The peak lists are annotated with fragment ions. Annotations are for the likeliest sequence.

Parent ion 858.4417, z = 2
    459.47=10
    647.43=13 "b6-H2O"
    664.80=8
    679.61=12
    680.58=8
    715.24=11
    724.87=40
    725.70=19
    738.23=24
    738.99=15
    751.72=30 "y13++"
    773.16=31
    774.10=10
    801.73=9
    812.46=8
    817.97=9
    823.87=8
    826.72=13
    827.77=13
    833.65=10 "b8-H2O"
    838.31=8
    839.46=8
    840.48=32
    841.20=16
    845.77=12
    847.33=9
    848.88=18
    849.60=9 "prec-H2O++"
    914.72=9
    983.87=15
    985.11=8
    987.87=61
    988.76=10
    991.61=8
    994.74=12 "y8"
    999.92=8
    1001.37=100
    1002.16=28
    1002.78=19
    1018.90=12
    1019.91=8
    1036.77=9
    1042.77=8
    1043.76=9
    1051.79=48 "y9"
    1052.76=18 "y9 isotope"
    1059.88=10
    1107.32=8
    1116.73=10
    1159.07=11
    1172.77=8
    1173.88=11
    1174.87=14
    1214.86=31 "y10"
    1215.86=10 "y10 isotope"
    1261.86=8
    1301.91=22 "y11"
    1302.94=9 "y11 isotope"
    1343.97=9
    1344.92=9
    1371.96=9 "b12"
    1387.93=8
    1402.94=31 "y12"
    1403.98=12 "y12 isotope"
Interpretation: TLVTSYGEDELYVVK
Estimated confidence: 0.99
Also possible: -
Modified residues: none
Calculated monoisotopic mass: 1714.8665 Da
Matched intensity: 26%
Backbone bonds with an ion: 7 of 14
Species: Selaginella moellendorffii
Precursor neutral mass: 1714.869 Da
Stretches of unproven order: T1-L2, E8-Y12, V13-K15

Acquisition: Source species: Selaginella moellendorffii. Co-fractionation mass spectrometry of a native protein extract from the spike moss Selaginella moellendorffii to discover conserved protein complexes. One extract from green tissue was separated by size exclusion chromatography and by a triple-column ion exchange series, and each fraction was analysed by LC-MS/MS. Enzymatic digestion was performed using trypsin. The data come from Orbitrap Fusion Lumos. MS2 resolution: low (0.5 m/z tolerance).